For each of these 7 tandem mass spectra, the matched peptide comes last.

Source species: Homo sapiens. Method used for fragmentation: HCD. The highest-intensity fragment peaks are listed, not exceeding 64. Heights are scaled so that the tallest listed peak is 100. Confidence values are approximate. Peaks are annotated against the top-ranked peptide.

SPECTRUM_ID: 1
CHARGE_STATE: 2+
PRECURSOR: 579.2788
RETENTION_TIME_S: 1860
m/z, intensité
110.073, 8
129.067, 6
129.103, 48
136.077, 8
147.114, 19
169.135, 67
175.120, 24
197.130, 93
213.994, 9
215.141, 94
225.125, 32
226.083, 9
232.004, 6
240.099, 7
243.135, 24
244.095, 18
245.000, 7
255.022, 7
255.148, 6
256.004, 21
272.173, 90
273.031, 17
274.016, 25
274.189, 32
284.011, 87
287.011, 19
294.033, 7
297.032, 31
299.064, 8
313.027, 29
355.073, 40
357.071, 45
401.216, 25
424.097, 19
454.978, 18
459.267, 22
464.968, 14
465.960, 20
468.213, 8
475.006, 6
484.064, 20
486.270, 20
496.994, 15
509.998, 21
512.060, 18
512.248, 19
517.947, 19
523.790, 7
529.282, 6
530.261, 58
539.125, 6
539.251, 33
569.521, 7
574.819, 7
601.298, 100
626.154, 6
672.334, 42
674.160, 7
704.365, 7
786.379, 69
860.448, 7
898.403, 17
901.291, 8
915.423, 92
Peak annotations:
- y1 +R, 175.120
- y2 +P, 272.173
- y3 +E, 401.216
- y4 +E, 530.261
- y5 +A, 601.298
- y6 +A, 672.334
- y7 +N, 786.379
- y8 +E, 915.423
- b2 +Q(deam)I, 243.135
- y2-NH3, 255.148
- y4-H2O, 512.248
- y8-NH3, 898.403
- b2-H2O, 225.125
- b4-H2O, 468.213
- b5-H2O, 539.251
- a2, 215.141
- int(EN-H2O), 226.083
- int(EN), 244.095
ID: Q(deam)IENAAEEPR, 99%

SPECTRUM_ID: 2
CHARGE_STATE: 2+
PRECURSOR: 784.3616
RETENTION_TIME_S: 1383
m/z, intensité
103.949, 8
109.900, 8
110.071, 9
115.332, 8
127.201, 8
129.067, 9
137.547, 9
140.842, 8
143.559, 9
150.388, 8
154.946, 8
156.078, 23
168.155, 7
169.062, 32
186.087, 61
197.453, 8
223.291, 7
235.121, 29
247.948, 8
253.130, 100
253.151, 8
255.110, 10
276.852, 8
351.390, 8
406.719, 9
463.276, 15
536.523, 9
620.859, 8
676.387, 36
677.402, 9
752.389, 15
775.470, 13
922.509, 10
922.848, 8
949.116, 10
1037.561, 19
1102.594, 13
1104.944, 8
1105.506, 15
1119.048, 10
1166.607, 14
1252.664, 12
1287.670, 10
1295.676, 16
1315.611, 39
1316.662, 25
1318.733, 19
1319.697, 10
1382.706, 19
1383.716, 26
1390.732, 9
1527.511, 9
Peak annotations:
- y1 +H, 156.078
- y2 +P, 253.130
- y4 +PL, 463.276
- y6 +GR, 676.387
- y7 +V, 775.470
- y8 +M(ox), 922.509
- b2 +GQ, 186.087
- b12, 1315.611
- y2-H2O, 235.121
- b2-NH3, 169.062
- b3-H2O, 255.110
- imm H, 110.071
ID: GQSEEDM(ox)VGRPLPH, 99%

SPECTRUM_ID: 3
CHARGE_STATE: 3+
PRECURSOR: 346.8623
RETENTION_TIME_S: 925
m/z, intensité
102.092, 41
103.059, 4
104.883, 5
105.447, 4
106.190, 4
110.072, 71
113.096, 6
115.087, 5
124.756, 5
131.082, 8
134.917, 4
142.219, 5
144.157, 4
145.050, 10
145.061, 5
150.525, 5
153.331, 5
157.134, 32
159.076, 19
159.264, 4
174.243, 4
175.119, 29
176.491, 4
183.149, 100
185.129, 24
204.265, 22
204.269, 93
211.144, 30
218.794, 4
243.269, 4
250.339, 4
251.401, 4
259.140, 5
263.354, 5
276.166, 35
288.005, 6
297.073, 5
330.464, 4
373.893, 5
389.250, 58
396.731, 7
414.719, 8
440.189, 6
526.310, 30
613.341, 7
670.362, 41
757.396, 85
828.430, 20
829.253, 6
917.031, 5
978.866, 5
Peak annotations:
- y1 +R, 175.119
- y2 +T, 276.166
- y3 +L, 389.250
- y4 +H, 526.310
- y5 +S, 613.341
- y6 +G, 670.362
- y7 +S, 757.396
- y8 +A, 828.430
- y8(2+), 414.719
- b2 +PL, 211.144
- y2-NH3, 259.140
- a2, 183.149
- int(AS-CO), 131.082
- int(SG), 145.061
- int(LA-CO), 157.134
- int(AS), 159.076
- int(LA), 185.129
- imm H, 110.072
ID: PLASGSHLTR, 99%

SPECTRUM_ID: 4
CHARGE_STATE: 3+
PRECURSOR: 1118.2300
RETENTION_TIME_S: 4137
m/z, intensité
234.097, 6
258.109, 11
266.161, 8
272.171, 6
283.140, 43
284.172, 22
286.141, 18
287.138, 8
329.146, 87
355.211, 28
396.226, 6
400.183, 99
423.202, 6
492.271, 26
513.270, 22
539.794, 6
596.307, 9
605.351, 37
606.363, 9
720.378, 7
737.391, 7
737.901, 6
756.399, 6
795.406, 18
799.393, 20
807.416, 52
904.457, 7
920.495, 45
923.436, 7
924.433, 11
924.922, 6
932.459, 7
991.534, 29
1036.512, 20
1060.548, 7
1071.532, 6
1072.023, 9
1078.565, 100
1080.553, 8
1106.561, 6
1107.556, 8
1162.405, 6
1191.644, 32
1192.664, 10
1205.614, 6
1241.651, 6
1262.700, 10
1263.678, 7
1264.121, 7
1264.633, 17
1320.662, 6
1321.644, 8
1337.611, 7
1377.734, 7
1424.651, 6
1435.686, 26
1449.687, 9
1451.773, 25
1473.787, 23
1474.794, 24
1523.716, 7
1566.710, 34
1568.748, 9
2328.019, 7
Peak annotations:
- y2 +HK, 284.172
- y3 +A, 355.211
- y4 +H, 492.271
- y5 +L, 605.351
- y6 +D, 720.378
- y7 +S, 807.416
- y8 +L, 920.495
- y9 +A, 991.534
- y10 +S, 1078.565
- y10(2+), 539.794
- y11 +L, 1191.644
- y12 +A, 1262.700
- y14 +PN, 1473.787
- y14(2+), 737.391
- y20(2+), 1071.532
- y24(2+), 1264.121
- y25(2+) +L, 1320.662
- y2-H2O, 266.161
- y10-H2O, 1060.548
- b25-H2O(2+), 1264.633
- int(ADA), 258.109
- int(PNA), 283.140
- int(VAD), 286.141
- int(PNAL), 396.226
- int(AHVD), 423.202
- y14+i, 1474.794
ID: (carb)-GKKVADALTNAVAHVDDMPNALSALSDLHAHK, 90%

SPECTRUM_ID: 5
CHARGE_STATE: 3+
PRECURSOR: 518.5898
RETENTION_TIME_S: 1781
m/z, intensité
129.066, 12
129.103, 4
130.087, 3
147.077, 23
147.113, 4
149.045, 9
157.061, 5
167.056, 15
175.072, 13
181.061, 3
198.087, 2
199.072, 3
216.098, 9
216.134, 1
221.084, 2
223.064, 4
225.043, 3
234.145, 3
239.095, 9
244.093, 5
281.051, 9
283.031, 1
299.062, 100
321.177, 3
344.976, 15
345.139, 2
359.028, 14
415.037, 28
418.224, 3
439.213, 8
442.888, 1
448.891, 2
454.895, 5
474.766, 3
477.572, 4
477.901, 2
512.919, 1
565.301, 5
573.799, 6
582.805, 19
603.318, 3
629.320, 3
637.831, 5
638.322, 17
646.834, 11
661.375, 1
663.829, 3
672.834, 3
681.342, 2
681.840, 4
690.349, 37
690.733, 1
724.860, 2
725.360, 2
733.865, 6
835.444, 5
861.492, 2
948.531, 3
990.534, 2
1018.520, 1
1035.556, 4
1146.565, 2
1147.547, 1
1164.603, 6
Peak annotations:
- y1 +K, 147.113
- y2 +S, 234.145
- y3 +S, 321.177
- y5 +PF, 565.301
- y7 +NR, 835.444
- y7(2+), 418.224
- y8 +L, 948.531
- y8(2+), 474.766
- y9 +S, 1035.556
- y10 +E, 1164.603
- y10(2+), 582.805
- y11(2+) +Q, 646.834
- y12(2+) +S, 690.349
- y13(2+) +S, 733.865
- b2 +SS, 175.072
- y1-H2O, 129.103
- y1-NH3, 130.087
- y2-H2O, 216.134
- y10-H2O(2+), 573.799
- y11-H2O(2+), 637.831
- y11-NH3(2+), 638.322
- y12-H2O(2+), 681.342
- y12-NH3(2+), 681.840
- y13-H2O(2+), 724.860
- b2-H2O, 157.061
- b3-H2O, 244.093
- a2, 147.077
- prec-NH3(3+), 512.919
- int(SQ-H2O), 198.087
- int(SQ), 216.098
- int(SQE), 345.139
- y13-H2O(2+)+i, 725.360
ID: SSSQESLNRPFSSK, 99%

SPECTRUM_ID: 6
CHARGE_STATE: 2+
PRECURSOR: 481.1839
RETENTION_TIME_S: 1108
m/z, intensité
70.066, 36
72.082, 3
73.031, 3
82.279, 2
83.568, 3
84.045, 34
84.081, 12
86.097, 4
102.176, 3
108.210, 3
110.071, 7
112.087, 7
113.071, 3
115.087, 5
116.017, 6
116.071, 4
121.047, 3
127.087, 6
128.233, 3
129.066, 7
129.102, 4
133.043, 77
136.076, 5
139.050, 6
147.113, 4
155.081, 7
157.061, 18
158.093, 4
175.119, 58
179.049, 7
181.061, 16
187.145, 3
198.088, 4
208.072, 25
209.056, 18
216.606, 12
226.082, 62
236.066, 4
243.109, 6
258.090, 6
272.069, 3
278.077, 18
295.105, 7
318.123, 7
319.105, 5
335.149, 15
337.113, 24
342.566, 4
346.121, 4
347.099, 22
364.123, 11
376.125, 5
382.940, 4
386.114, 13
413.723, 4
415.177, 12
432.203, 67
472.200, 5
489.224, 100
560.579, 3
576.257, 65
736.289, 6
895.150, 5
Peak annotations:
- y1 +R, 175.119
- y2 +C(cam), 335.149
- y3 +P, 432.203
- y4 +G, 489.224
- y5 +S, 576.257
- y6 +C(cam), 736.289
- b2 +(pyro)-QN, 226.082
- b3 +C(cam), 386.114
- y1-NH3, 158.093
- y2-NH3, 318.123
- y3-NH3, 415.177
- y4-NH3, 472.200
- b2-H2O, 208.072
- b2-NH3, 209.056
- a1, 84.045
- a2, 198.088
- int(GP-CO), 127.087
- int(GP), 155.081
- int(PC(cam)), 258.090
- imm P, 70.066
- imm R-NH3, 112.087
- imm C(cam), 133.043
ID: (pyro)-QNC(cam)SGPC(cam)R, 99%

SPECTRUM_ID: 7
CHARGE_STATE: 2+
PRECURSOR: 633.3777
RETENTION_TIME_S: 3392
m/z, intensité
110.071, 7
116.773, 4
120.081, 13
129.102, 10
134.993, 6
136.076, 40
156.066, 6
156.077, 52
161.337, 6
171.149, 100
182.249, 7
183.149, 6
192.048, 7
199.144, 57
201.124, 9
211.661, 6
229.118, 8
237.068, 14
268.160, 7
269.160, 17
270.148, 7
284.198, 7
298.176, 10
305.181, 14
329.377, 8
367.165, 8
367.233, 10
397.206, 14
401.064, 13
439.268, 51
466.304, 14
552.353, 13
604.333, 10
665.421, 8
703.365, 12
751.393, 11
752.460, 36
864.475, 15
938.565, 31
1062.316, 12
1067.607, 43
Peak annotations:
- y1 +H, 156.077
- y2 +I, 269.160
- y4 +GL, 439.268
- y5 +L, 552.353
- y7 +SL, 752.460
- y9 +SV, 938.565
- y10 +E, 1067.607
- b2 +VV, 199.144
- b4-H2O, 397.206
- a2, 171.149
- int(SL), 201.124
- int(VE), 229.118
- int(LLG), 284.198
- imm H, 110.071
ID: VVESVSLLGLIH, 99%